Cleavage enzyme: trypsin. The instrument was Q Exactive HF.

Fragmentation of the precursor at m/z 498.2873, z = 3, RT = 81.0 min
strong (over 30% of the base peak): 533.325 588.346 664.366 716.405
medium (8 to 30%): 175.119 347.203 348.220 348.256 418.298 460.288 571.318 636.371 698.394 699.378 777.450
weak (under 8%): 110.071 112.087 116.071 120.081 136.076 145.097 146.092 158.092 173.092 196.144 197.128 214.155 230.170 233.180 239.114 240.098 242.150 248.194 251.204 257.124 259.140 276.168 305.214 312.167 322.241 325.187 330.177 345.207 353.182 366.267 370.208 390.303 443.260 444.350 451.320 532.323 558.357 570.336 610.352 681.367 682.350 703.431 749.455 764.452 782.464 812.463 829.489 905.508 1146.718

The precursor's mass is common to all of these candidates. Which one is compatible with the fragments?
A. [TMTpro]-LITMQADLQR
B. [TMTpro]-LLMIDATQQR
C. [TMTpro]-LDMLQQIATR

C fits best. Number of matched b and y ions: 2 for A, 2 for B and 12 for C.

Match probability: 99%
Identified fragments: 112.087: imm(R-NH3); 145.097: internal-AT-CO; 158.092: y1-NH3; 173.092: internal-AT; 175.119: y1; 214.155: internal-LQ-CO; 242.150: internal-LQ; 257.124: internal-QQ; 259.140: y2-NH3; 276.168: y2; 305.214: cleaved tag; 330.177: y3-NH3; 347.203: y3; 370.208: internal-LQQ; 390.303: a1; 418.298: b1; 443.260: y4-NH3; 460.288: y4; 533.325: b2; 570.336: y5-H2O; 571.318: y5-NH3; 588.346: y5; 636.371: a3; 664.366: b3; 698.394: y6-H2O; 699.378: y6-NH3; 716.405: y6; 749.455: a4; 777.450: b4; 812.463: y7-NH3; 829.489: y7; 905.508: b5